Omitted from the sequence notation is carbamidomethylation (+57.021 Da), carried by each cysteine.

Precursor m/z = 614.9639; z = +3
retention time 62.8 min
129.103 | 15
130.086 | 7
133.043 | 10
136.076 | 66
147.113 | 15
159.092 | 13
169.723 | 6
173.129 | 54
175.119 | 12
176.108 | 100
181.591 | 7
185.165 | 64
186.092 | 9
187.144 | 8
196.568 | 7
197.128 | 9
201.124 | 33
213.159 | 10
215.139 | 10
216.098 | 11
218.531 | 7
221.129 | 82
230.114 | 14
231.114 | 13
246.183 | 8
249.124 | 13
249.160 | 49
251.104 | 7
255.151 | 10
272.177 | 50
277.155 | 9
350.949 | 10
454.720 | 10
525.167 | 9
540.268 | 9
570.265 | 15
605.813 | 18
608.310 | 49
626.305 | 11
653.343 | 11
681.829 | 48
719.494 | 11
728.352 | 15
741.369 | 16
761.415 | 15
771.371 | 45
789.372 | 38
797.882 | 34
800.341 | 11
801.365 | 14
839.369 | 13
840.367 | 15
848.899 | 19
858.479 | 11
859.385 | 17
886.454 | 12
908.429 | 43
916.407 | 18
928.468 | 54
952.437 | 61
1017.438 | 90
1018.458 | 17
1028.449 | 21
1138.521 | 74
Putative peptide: FTNTQITEHYSTCIK
ID confidence: very high
Chemical formula: C80H123N21O27S | Intensity explained: 37% | Protein match: Condensin complex subunit 2 (Ncaph, Q8C156) | Residues: 97-111 | Organism: Mus musculus | Observed mass: 1841.870 Da
Explained peaks: 129.103 [y1-H2O]; 130.086 [y1-NH3]; 133.043 [imm. C(cam)]; 136.076 [imm. Y]; 147.113 [y1]; 221.129 [a2]; 231.114 [b2-H2O]; 249.124 [b2]; 454.720 [y7^2]; 608.310 [y5]; 626.305 [y10^2]; 681.829 [y11-NH3^2]; 771.371 [y6]; 789.372 [b7-NH3]; 797.882 [y13^2]; 840.367 [b14-NH3^2]; 908.429 [y7]; 1138.521 [y9]

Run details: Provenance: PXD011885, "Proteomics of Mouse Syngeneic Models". Source organism: Mus musculus. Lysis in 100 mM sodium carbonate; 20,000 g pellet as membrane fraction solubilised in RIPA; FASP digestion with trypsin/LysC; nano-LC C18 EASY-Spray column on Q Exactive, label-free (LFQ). The sample: strain: A20; tumor type: B cell lymphoma; extract: membrane-enriched fraction. Proteolytic enzyme: trypsin. Tandem mass spectra were obtained on Q Exactive by means of HCD fragmentation.